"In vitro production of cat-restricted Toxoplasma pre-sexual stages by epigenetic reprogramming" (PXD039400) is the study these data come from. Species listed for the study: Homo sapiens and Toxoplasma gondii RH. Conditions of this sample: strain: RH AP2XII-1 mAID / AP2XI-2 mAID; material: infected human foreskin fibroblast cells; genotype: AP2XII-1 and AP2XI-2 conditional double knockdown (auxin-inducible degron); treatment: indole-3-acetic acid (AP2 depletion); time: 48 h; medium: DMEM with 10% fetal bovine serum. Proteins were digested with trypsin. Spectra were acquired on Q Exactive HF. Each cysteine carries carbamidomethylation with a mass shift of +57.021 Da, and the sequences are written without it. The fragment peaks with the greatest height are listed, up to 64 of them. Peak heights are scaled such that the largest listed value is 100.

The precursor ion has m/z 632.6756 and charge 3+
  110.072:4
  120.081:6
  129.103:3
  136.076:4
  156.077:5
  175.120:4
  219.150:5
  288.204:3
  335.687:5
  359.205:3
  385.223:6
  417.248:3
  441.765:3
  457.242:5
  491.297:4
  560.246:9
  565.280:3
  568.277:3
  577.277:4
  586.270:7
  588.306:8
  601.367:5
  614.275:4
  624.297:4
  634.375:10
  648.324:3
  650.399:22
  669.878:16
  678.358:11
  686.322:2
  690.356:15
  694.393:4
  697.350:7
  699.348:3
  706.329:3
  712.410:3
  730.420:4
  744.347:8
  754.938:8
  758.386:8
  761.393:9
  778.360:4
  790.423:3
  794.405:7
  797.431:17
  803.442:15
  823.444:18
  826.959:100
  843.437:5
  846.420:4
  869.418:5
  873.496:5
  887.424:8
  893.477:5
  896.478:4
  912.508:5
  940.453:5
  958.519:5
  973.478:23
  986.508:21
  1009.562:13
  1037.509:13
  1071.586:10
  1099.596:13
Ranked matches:
1. IVHDKFGIVEGLMTTVH (90%)
Theoretical neutral mass: 1894.9975 Da | Precursor error: +3.9 ppm | Share of listed intensity explained: 18% | Cleavages seen: 6 of 16 | Measured neutral mass: 1895.005 Da
Explained peaks:
  110.072:4 H immonium
  120.081:6 F immonium
  129.103:3 ?
  136.076:4 ?
  156.077:5 y1+
  175.120:4 ?
  219.150:5 ?
  288.204:3 ?
  335.687:5 ?
  359.205:3 ?
  385.223:6 ?
  417.248:3 ?
  441.765:3 ?
  457.242:5 y4+
  491.297:4 ?
  560.246:9 ?
  565.280:3 ?
  568.277:3 ?
  577.277:4 ?
  586.270:7 ?
  588.306:8 ?
  601.367:5 ?
  614.275:4 ?
  624.297:4 ?
  634.375:10 ?
  648.324:3 ?
  650.399:22 ?
  669.878:16 ?
  678.358:11 ?
  686.322:2 ?
  690.356:15 ?
  694.393:4 ?
  697.350:7 ?
  699.348:3 ?
  706.329:3 ?
  712.410:3 ?
  730.420:4 ?
  744.347:8 ?
  754.938:8 ?
  758.386:8 y7+
  761.393:9 ?
  778.360:4 ?
  790.423:3 ?
  794.405:7 ?
  797.431:17 b7+
  803.442:15 ?
  823.444:18 ?
  826.959:100 ?
  843.437:5 ?
  846.420:4 ?
  869.418:5 y8-H2O+
  873.496:5 ?
  887.424:8 y8+
  893.477:5 b8-NH3+
  896.478:4 ?
  912.508:5 ?
  940.453:5 ?
  958.519:5 ?
  973.478:23 ?
  986.508:21 y9+
  1009.562:13 ?
  1037.509:13 ?
  1071.586:10 ?
  1099.596:13 y10+